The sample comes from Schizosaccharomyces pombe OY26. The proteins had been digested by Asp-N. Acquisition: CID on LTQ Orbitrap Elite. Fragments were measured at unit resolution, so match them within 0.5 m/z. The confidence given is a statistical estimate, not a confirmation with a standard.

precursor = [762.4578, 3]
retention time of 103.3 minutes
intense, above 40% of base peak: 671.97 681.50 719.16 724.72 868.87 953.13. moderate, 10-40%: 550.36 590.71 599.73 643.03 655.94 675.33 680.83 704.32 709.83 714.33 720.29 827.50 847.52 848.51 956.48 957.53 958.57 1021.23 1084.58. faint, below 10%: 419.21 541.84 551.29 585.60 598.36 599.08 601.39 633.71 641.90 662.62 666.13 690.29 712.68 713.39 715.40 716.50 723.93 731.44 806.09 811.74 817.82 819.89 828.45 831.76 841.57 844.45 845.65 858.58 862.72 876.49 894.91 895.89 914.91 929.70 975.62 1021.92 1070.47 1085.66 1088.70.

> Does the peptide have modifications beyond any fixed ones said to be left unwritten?
No, none.

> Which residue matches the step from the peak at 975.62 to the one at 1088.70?
That is a gap of 113.08, so it matches leucine or isoleucine (L/I) (residue mass 113.08).

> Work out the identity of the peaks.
{"y5": 550.36, "y8": 847.52, "y9": 975.62, "y10": 1088.70, "b6": 714.33, "b7": 827.50, "b8": 956.48, "b9": 1084.58, "b10^2": 599.73, "b11^2": 655.94, "b15^2": 868.87, "b18^2": 1021.23, "b18^3": 681.50, "y5+i": 551.29, "b6+i": 715.40, "b7+i": 828.45, "y8+i": 848.51, "b8+i": 957.53}

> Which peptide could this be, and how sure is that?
{"DLRSEILEKIIKPTVPAHLL": "high"}

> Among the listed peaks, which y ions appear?
y5, y8, y9 and y10.